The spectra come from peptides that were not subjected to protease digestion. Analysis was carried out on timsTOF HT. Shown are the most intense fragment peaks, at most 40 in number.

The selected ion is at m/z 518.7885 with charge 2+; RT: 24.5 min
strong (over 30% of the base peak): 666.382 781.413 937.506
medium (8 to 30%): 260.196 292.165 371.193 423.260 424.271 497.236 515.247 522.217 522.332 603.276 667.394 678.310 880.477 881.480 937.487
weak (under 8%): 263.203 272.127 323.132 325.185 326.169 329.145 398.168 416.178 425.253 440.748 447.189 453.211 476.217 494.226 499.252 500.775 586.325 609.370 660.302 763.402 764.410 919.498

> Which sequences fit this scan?
1. VGVDGSVYKL: 99%

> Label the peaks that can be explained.
  260.196 y2
  423.260 y3
  522.332 y4
  609.370 y5
  666.382 y6
  781.413 y7
  880.477 y8
  440.748 y8++
  937.506 y9
  371.193 b4
  515.247 b6
  325.185 y6-NH3++
  763.402 y7-H2O
  919.498 y9-H2O
  497.236 b6-H2O
  272.127 GVD internal
  292.165 YK internal
  329.145 GVDG internal
  881.480 y8 iso1

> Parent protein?
Hexokinase-4 (Gck, P52792), residues 406 to 415.

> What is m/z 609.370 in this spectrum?
m/z 609.370 corresponds to y5, i.e. the last 5 residues (SVYKL), charge 1+.

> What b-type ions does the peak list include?
b4 and b6.